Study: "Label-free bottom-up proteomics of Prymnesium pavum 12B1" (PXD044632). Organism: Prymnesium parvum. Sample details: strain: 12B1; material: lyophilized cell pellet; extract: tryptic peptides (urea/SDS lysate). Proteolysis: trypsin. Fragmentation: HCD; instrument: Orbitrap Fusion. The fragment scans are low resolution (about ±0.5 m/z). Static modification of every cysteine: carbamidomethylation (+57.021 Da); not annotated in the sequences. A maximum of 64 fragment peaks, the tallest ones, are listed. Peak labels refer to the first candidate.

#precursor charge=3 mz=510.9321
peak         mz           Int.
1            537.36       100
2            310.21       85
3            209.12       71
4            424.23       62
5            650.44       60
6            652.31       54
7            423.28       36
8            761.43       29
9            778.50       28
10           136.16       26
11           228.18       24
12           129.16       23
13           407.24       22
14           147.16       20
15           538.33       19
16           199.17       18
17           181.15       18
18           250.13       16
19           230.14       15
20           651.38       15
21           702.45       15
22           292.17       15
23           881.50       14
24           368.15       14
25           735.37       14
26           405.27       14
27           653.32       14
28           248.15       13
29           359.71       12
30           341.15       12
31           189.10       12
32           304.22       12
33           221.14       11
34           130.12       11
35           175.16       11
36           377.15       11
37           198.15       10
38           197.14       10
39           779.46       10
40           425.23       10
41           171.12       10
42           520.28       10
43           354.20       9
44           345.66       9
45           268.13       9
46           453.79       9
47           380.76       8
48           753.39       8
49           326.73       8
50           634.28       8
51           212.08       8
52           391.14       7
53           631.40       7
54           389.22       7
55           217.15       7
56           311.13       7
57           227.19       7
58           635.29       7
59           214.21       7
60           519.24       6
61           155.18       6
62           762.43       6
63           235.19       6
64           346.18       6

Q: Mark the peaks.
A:
ion	m/z
y4 or b5	537.36
y2 or b3	310.21
b2	209.12
y3	424.23
y5	650.44
b6	652.31
b4	423.28
y6-NH3	761.43
y6	778.50
imm. Y	136.16
y1-H2O	129.16
y3-NH3	407.24
y1	147.16
a2	181.15
y5 13C	651.38
b3-H2O or y2-H2O	292.17
b8	881.50
b7-H2O	735.37
b4-H2O	405.27
b6 13C	653.32
b7++	377.15
y6 13C	779.46
y3 13C	425.23
b5-NH3 or y4-NH3	520.28
b7	753.39
b6++	326.73
b6-H2O	634.28
b4++	212.08
y6-NH3 13C	762.43

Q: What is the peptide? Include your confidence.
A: HATLNDTQIINYK, 99%

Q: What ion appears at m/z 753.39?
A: What appears at m/z 753.39 is b7, namely the first 7 residues (HATLNDT), charge 1+.